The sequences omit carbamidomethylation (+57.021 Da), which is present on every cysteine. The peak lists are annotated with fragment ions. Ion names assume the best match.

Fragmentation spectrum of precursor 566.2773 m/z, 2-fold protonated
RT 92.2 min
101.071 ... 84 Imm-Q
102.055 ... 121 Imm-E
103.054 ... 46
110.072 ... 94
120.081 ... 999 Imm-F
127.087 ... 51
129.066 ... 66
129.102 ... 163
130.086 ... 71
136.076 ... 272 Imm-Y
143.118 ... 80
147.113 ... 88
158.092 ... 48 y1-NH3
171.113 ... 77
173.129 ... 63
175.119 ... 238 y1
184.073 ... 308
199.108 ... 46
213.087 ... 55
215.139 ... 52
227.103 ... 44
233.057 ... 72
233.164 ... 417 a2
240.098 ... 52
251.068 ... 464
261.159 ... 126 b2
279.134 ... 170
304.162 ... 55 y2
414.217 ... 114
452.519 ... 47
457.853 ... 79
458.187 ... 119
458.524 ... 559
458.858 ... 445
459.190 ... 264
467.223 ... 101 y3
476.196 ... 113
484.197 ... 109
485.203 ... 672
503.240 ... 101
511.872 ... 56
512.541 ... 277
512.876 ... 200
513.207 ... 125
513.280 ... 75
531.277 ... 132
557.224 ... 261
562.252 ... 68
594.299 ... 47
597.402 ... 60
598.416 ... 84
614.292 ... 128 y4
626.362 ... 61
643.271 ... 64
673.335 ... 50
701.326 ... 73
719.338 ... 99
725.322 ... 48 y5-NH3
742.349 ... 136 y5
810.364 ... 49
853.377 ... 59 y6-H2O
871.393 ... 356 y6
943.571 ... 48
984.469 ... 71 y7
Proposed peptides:
1. FLEQFYER - 99%
Modifications: none
Formula: C54H74N12O15
Theoretical neutral mass: 1130.5397 Da
Error: +0.3 ppm
Explained intensity: 33%
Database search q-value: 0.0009
Protein: Clathrin light chain (D9Q98_009160, A0A9D4TNX9)
Position in protein: 300-307
Organism: Chlorella vulgaris
Neutral mass: 1130.540 Da
Order not shown by the fragments: none

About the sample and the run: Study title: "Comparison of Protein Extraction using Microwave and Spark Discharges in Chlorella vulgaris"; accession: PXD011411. Species of origin: Chlorella vulgaris. Pellets bead-homogenised in TRIS/NaCl/TCEP buffer with CHAPS rinse; acetone precipitation, TCEP reduction, iodoacetamide alkylation, trypsin digestion, C18 stage-tip desalting; nano-LC reversed-phase C18 245 min gradient on Q Exactive, DDA Top10 HCD, label-free. The protein sample was treated with trypsin for digestion. Instrument used: Q Exactive. Fragmentation used: HCD.